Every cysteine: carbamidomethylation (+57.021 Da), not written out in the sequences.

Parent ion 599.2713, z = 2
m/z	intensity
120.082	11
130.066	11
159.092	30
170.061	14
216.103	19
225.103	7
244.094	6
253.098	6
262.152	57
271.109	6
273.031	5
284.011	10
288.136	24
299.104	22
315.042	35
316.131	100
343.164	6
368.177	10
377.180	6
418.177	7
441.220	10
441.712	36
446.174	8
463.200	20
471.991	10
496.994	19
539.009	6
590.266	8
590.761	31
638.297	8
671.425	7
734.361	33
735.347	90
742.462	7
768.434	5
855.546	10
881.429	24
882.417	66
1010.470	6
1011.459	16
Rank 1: WEFPNFN(+0.98)SR
Confidence in the match: very strong, 98%
Mods: deamidation on N7
Calculated monoisotopic mass: 1196.5251 Da
Intensity explained: 63%
Backbone bonds with an ion: 6 of 8
From protein: FAST kinase domain-containing protein 4 (TBRG4, Q969Z0)
Taxon: Homo sapiens
Observed mass: 1196.528 Da
Order taken from the database: N5-F6, S8-R9
Ion assignments: 316.13 b2; 735.35 y6; 882.42 y7; 262.15 y2; 441.71 y7^2; 590.76 parent-NH3^2; 159.09 immonium W; 288.14 a2; 463.20 b3; 1011.46 y8; 120.08 immonium F; 368.18 y6^2; 638.30 y5; 590.27 parent-H2O^2; 377.18 y3

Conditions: Taxonomy: Homo sapiens. Proteins were digested with trypsin. Dissociation method: HCD.